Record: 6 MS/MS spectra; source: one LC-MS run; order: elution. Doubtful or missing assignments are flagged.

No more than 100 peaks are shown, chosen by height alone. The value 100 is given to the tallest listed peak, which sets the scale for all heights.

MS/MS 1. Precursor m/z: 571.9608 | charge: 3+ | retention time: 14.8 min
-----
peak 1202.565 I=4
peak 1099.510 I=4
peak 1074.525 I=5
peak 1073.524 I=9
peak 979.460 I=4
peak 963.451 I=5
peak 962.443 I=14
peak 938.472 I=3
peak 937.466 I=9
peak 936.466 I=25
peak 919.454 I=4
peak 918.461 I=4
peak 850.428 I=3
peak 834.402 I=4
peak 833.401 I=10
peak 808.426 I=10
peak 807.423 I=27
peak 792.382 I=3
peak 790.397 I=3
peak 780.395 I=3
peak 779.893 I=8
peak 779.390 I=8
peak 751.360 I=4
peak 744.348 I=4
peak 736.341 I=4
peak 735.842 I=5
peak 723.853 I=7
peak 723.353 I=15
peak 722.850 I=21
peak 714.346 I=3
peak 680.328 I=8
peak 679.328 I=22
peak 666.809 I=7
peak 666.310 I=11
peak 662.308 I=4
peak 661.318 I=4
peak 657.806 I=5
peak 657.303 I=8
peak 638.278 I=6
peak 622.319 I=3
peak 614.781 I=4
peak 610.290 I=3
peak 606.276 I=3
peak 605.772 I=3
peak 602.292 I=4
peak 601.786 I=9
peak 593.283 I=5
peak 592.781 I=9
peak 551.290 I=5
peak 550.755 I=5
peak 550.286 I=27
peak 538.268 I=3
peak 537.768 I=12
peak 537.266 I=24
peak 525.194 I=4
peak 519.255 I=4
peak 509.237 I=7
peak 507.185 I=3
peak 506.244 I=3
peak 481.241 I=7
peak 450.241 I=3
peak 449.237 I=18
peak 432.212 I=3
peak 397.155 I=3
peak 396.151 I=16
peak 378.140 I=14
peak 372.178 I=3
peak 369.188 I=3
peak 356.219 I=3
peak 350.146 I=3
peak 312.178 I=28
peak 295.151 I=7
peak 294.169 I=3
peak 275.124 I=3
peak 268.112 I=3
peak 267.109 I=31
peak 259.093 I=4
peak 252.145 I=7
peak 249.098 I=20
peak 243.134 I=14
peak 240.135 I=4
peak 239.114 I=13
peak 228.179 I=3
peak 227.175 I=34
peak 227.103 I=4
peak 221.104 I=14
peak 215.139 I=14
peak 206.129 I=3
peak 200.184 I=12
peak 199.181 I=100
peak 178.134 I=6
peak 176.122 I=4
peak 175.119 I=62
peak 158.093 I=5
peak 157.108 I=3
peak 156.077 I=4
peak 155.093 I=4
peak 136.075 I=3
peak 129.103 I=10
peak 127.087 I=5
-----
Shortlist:
1) ILLE(+57.02)DHEKETHHR | tentative
2) ILLED(+57.02)HEKETHHR | speculative
Positional isomers that this scan does not fully resolve.
What each peak is for the leading candidate:
175.119	y1
312.178	y2
449.237	y3
550.286	y4
679.328	y5
807.423	y6
936.466	y7
1073.524	y8
537.266	y8(2+)
744.348	y11(2+)
227.175	b2
157.108	y1-H2O
158.093	y1-NH3
294.169	y2-H2O
295.151	y2-NH3
432.212	y3-NH3
661.318	y5-H2O
662.308	y5-NH3
790.397	y6-NH3
918.461	y7-H2O
735.842	y11-NH3(2+)
792.382	y12-NH3(2+)
199.181	a2
221.104	internal TH-H2O
239.114	internal TH
249.098	internal HE-H2O
267.109	internal HE
275.124	internal HH
176.122	y1 M+1
200.184	a2 M+1
228.179	b2 M+1
268.112	internal HE M+1
450.241	y3 M+1
537.768	y8(2+) M+1
538.268	y8(2+) M+2
551.290	y4 M+1
680.328	y5 M+1
736.341	y11-NH3(2+) M+1
808.426	y6 M+1
937.466	y7 M+1
938.472	y7 M+2
1074.525	y8 M+1

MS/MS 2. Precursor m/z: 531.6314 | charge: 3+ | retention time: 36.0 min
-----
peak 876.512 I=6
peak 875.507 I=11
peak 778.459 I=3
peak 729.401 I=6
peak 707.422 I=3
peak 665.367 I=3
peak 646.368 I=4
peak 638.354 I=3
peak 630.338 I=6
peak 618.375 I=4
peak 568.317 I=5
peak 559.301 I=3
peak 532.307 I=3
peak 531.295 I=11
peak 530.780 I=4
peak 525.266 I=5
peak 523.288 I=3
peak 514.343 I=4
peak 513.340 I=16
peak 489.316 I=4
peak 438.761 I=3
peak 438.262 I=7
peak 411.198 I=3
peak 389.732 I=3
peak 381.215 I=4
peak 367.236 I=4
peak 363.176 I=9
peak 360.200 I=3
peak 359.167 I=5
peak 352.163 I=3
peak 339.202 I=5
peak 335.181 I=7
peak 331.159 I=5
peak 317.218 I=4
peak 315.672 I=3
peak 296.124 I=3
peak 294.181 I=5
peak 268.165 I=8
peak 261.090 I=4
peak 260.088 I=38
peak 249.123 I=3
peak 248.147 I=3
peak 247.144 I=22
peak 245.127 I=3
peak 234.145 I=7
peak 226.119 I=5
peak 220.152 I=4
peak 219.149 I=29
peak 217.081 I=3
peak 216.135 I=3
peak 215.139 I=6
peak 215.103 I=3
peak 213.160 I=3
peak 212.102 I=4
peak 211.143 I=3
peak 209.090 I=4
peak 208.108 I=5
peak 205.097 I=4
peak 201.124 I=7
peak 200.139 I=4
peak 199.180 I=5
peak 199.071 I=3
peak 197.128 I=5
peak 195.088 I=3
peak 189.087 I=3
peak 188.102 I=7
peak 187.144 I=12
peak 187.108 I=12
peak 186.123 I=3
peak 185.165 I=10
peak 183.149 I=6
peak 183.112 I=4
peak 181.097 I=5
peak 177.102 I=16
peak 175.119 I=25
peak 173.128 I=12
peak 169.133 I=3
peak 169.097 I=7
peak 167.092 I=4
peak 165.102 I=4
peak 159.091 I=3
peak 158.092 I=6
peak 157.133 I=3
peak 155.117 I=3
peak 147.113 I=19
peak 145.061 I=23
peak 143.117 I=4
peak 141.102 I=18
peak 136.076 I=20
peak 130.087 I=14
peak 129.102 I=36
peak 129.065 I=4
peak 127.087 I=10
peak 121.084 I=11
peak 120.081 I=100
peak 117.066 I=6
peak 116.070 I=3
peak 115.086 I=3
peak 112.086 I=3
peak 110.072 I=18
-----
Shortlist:
1) SGDVFVIPAGHPVAVK | firm
Mass error: +0.1 ppm; Share of listed intensity explained: 45%; Cleavages seen: 8 of 15; Cleavage: one end was not made by the enzyme
What each peak is:
147.113	y1
317.218	y3
513.340	y5
707.422	y7
778.459	y8
389.732	y8(2+)
875.507	y9
438.262	y9(2+)
145.061	b2
260.088	b3
129.102	y1-H2O
130.087	y1-NH3
381.215	y8-NH3(2+)
117.066	a2
226.119	internal PAG
268.165	internal PVA
339.202	internal IPAG
363.176	internal PAGH
367.236	internal PVAV
559.301	internal PAGHPV
110.072	Imm-H
120.081	Imm-F
121.084	Imm-F M+1
261.090	b3 M+1
438.761	y9(2+) M+1
514.343	y5 M+1
876.512	y9 M+1

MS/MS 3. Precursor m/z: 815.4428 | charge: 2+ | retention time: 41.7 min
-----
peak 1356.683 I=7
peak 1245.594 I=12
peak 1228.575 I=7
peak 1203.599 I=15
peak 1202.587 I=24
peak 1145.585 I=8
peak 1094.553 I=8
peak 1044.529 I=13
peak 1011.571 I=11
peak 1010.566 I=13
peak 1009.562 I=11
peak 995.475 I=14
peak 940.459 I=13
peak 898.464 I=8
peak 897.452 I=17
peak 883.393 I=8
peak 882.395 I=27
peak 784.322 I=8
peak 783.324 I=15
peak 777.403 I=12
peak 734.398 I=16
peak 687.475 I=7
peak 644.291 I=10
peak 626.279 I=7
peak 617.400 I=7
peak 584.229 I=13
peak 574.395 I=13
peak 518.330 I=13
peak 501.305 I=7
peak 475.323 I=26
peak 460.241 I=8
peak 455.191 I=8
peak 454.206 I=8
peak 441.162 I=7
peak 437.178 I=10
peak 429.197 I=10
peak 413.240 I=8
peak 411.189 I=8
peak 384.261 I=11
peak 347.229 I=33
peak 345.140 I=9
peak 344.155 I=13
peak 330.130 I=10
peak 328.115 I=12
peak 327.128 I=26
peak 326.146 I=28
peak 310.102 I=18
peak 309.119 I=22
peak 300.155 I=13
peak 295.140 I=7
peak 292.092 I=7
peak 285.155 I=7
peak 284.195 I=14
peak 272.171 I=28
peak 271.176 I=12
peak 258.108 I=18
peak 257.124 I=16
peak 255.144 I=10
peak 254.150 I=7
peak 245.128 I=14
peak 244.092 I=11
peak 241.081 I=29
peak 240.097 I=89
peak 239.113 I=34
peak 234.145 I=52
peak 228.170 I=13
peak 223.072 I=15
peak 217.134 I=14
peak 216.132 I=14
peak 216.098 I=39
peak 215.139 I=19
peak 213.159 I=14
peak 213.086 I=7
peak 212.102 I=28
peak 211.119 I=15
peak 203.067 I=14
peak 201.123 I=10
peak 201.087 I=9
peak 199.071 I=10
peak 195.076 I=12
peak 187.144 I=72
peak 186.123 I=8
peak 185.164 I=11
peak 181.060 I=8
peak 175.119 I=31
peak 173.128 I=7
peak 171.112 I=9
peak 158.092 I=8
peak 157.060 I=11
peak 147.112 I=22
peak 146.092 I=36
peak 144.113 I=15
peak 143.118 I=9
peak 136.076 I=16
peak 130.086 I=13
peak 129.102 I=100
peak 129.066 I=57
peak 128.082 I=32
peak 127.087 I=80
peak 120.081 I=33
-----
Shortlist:
1) QQSQEEAVIVK(+43.01)LSK | good
Mass error: -1.4 ppm; Share of listed intensity explained: 36%; Cleavages seen: 7 of 13
What each peak is:
147.112	y1
234.145	y2
347.229	y3
518.330	y4
617.400	y5
257.124	b2
344.155	b3
129.102	y1-H2O
130.086	y1-NH3
216.132	y2-H2O
501.305	y4-NH3
239.113	b2-H2O
240.097	b2-NH3
326.146	b3-H2O
327.128	b3-NH3
454.206	b4-H2O
455.191	b4-NH3
584.229	b5-NH3
783.324	b7-H2O
882.395	b8-H2O
995.475	b9-H2O
1094.553	b10-H2O
284.195	internal AVI
300.155	internal EAV
330.130	internal EEA
345.140	internal SQE
384.261	internal IVK(+43.01)
413.240	internal EAVI
429.197	internal EEAV
784.322	b7-H2O M+1
883.393	b8-H2O M+1

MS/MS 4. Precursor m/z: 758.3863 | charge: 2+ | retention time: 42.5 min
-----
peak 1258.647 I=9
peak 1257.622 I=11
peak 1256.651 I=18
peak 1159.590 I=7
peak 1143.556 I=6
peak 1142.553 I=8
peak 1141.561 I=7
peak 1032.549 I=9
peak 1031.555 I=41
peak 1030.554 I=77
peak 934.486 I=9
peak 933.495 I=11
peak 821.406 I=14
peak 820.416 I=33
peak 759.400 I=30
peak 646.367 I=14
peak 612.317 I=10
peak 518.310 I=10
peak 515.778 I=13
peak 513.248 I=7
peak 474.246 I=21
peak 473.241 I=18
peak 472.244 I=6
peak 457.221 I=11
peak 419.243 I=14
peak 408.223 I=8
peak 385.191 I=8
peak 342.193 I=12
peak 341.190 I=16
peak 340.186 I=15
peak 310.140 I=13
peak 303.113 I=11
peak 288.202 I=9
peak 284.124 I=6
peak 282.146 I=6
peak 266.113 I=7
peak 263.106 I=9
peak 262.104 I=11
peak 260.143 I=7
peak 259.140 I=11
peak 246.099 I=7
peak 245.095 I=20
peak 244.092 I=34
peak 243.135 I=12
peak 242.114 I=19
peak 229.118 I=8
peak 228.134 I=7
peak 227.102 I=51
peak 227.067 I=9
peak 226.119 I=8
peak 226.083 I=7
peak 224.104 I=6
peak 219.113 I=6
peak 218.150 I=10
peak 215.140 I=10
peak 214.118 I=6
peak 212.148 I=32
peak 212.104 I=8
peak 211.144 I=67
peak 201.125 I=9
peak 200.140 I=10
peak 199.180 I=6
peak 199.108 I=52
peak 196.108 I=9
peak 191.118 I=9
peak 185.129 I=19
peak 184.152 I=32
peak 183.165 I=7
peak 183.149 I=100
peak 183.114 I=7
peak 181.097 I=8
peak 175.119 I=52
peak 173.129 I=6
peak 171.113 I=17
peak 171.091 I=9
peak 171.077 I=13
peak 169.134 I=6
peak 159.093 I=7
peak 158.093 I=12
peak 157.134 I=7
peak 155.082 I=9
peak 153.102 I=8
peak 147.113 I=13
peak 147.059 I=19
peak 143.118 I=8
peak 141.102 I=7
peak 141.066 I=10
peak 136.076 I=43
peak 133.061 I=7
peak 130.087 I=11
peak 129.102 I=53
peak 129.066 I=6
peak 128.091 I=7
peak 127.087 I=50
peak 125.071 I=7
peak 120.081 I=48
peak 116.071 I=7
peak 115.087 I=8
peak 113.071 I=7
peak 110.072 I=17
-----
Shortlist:
1) ASTPEPLC(+71.04)QVMLR | good
Mass error: -0.3 ppm; Share of listed intensity explained: 25%; Cleavages seen: 10 of 12
What each peak is:
175.119	y1
288.202	y2
419.243	y3
518.310	y4
646.367	y5
820.416	y6
933.495	y7
1030.554	y8
515.778	y8(2+)
1159.590	y9
1256.651	y10
158.093	y1-NH3
1142.553	y9-NH3
141.066	b2-H2O
242.114	b3-H2O
340.186	internal EPL
385.191	internal PLC(+71.04)
513.248	internal PLC(+71.04)Q
612.317	internal PLC(+71.04)QV
1031.555	y8 M+1
1032.549	y8 M+2
1143.556	y9-NH3 M+1

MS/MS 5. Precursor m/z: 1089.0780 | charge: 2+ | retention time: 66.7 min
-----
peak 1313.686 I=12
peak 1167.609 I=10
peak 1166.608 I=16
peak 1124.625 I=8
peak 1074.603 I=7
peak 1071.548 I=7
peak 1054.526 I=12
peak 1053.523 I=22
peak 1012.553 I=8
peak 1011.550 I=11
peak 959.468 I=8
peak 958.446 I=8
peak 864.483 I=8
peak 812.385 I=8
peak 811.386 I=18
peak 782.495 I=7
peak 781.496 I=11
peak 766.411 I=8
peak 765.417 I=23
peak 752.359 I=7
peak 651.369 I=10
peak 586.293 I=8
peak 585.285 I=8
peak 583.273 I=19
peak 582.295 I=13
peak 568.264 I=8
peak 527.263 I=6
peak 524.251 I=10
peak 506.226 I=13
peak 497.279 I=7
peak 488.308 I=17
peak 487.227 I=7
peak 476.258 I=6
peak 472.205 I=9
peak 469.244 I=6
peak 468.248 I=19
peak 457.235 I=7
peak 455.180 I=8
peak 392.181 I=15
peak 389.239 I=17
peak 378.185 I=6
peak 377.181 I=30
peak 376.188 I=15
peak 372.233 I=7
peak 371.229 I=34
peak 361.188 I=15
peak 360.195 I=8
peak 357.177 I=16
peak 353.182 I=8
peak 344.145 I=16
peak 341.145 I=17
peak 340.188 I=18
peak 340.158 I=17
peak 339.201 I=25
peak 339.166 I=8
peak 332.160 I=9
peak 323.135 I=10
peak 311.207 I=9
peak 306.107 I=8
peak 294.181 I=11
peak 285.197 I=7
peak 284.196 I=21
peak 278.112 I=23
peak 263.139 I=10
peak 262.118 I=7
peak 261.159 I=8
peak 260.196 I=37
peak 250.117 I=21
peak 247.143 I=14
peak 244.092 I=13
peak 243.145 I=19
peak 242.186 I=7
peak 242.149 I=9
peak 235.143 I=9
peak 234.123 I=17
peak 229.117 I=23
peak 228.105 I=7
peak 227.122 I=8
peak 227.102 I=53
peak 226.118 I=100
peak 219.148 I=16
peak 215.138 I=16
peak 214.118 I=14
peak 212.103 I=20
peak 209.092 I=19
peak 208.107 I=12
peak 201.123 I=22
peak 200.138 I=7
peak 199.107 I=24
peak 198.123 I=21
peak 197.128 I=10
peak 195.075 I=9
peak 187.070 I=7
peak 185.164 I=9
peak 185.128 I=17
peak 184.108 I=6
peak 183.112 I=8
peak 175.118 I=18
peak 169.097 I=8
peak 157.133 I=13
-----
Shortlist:
1) KNPQ(+0.98)LQDLDIFVNYVEIK | tentative
2) KNPQLQ(+0.98)DLDIFVNYVEIK | speculative
3) KN(+0.98)PQLQDLDIFVNYVEIK | speculative
Positional isomers that this scan does not fully resolve.
What each peak is for the leading candidate:
260.196	y2
389.239	y3
488.308	y4
651.369	y5
765.417	y6
864.483	y7
1011.550	y8
1124.625	y9
243.145	b2
469.244	b4
1053.523	b9
527.263	b9(2+)
1166.608	b10
1313.686	b11
959.468	b16(2+)
242.186	y2-H2O
371.229	y3-H2O
226.118	b2-NH3
340.188	internal PQ(+0.98)L
341.145	internal NPQ(+0.98)
344.145	internal DLD
357.177	internal LQD
361.188	internal FVN
376.188	internal DIF
377.181	internal VNY
392.181	internal YVE
468.248	internal PQ(+0.98)LQ
472.205	internal QDLD
506.226	internal NYVE
524.251	internal FVNY
583.273	internal PQ(+0.98)LQD
227.122	b2-NH3 M+1
372.233	y3-H2O M+1
378.185	internal VNY M+1
1012.553	y8 M+1
1054.526	b9 M+1
1167.609	b10 M+1

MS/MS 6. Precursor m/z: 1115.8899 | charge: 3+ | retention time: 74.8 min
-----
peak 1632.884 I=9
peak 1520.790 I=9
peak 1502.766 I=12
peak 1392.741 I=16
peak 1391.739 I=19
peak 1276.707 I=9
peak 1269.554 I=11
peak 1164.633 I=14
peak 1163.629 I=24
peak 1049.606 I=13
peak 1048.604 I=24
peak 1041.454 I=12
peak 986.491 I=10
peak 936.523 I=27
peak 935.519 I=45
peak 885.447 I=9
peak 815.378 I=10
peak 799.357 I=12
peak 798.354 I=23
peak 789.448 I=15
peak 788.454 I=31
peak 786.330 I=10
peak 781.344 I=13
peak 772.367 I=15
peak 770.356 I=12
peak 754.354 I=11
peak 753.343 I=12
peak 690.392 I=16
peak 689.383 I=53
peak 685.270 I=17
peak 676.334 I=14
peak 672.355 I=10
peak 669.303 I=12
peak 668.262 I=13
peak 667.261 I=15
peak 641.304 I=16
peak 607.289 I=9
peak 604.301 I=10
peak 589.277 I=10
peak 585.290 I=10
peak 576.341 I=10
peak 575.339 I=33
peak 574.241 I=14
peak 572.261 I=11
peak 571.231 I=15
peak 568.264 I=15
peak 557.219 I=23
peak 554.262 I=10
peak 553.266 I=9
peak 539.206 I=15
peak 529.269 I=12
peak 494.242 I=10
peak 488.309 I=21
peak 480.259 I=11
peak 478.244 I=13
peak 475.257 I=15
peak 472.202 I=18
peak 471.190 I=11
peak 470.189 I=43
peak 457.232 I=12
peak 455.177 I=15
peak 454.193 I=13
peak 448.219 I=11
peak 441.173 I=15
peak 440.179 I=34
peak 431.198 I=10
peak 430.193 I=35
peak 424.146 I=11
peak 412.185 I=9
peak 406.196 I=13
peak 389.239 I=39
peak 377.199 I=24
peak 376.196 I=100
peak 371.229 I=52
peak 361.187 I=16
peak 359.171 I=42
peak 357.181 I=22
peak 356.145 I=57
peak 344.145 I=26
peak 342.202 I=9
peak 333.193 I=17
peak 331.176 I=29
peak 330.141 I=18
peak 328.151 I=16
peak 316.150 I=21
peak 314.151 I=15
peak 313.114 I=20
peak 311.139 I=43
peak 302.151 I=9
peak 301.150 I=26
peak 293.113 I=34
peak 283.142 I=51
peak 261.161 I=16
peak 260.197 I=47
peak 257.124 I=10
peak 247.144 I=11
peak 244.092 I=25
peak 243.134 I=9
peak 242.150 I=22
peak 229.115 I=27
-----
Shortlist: no reliable match

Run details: Digest: trypsin. Dissociation method: HCD.